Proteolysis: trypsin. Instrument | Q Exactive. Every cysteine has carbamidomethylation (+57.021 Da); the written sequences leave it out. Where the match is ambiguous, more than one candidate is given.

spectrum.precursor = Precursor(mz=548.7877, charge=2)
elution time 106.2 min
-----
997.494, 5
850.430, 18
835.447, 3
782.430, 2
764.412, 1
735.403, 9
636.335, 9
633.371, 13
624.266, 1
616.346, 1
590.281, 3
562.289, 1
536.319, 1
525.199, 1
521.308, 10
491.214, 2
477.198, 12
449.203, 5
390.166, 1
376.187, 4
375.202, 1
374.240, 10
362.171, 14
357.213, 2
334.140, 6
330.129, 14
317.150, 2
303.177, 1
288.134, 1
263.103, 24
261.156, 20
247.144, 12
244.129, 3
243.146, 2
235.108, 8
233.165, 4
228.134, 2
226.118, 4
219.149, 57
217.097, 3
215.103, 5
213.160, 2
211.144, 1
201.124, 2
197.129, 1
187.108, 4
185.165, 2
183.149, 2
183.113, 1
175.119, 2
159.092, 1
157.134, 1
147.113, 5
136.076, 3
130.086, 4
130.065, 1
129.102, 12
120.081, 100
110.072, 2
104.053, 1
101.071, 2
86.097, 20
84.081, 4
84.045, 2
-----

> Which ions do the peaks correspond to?
84.081 immonium K-NH3 | 86.097 immonium L/I | 120.081 immonium F | 129.102 y1-H2O | 130.086 y1-NH3 | 147.113 y1 | 187.108 int. DV-CO | 215.103 int. DV | 219.149 a2 | 228.134 int. LN | 235.108 int. FD-CO | 243.146 y2-H2O | 244.129 y2-NH3 | 247.144 b2 | 261.156 y2 | 263.103 int. FD | 330.129 int. DVD | 357.213 y3-NH3 | 362.171 b3 | 374.240 y3 | 375.202 int. FLN | 376.187 int. DFL | 477.198 int. FDVD | 521.308 y4 | 636.335 y5 | 735.403 y6 | 850.430 y7 | 997.494 y8

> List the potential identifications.
VFDVDFLNK (confidence 0.99)

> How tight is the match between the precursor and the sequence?
With a calculated m/z of 548.7873, the error comes to +0.7 ppm.

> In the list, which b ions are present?
b2 and b3.

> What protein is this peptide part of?
N-acylethanolamine-hydrolyzing acid amidase (NAAA, E6ZFN9), residues 41 to 49 (not unique: other genes encoding it, 1).